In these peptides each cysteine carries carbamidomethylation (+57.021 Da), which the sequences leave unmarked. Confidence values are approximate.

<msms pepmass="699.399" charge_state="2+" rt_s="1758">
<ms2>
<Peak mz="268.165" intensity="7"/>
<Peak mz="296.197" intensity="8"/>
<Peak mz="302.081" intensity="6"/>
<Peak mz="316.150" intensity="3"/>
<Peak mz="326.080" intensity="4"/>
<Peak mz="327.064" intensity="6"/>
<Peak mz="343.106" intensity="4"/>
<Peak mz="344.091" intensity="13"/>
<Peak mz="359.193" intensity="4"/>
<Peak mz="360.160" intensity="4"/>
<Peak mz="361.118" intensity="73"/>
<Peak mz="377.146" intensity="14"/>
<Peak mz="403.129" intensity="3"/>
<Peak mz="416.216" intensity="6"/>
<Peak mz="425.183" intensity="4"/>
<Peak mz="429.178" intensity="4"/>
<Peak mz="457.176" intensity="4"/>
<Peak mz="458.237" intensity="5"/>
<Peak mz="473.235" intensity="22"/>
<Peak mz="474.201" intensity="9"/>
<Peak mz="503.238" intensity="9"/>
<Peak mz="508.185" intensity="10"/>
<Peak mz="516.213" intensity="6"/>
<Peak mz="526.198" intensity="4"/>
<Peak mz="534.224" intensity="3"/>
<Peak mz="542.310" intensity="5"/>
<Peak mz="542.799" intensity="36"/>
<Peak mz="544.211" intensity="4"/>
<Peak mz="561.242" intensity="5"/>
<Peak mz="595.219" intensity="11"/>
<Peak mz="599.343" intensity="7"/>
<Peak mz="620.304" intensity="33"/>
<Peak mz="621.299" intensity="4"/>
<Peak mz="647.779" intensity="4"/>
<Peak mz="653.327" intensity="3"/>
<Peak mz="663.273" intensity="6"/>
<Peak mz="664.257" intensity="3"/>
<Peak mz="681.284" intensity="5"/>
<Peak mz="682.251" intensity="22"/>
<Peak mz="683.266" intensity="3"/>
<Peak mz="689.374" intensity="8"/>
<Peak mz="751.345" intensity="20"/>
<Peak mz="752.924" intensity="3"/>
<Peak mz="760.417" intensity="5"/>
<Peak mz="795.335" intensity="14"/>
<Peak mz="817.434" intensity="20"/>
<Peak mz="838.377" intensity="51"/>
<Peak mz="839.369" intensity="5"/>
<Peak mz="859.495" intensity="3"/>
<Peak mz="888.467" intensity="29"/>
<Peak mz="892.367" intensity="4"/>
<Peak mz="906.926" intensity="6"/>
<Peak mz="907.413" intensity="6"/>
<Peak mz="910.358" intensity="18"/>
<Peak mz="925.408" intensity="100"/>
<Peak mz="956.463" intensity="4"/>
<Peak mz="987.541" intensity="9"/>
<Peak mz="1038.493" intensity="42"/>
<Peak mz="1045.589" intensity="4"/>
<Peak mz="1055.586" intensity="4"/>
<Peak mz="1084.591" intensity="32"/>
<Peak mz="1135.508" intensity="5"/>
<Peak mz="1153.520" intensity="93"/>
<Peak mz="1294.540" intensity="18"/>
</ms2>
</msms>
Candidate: VTLPVAGAFAQAPR (confidence 99%)
Modified residues: none; Monoisotopic mass: 1396.7827 Da; Share of listed intensity explained: 18%; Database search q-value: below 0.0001; Protein: histidine kinase (MXAN_0928, Q1DDT4); Protein positions: 312-325; Protein's organism: Myxococcus xanthus; Precursor neutral mass: 1396.783 Da; Residues the ladder does not order: V1-T2, A10-Q11, A12-R14
Identified fragments:
  542.31 y5
  689.37 y6
  760.42 y7
  817.43 y8
  888.47 y9
  987.54 y10
  1084.59 y11
  542.80 y11^2
  599.34 y12^2
  1055.59 b11
  296.20 b3-18
Probable second peptide in the scan: NMDLSSMFGGDPK (2+), giving y3 359.19, b3 361.12, y4 416.22, y5 473.24, b4 474.20, y6 620.30, y7 751.35, y8 838.38, y9 925.41, y10 1038.49, y11 1153.52

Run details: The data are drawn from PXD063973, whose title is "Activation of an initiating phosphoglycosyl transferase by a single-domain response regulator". Organism of origin: Myxococcus xanthus DK 1622. Recorded for this sample: strain: DK1622 background; material: cells. The proteins underwent trypsin digestion. The peptide ions were fragmented by HCD; the mass spectrometer was Orbitrap Exploris 480.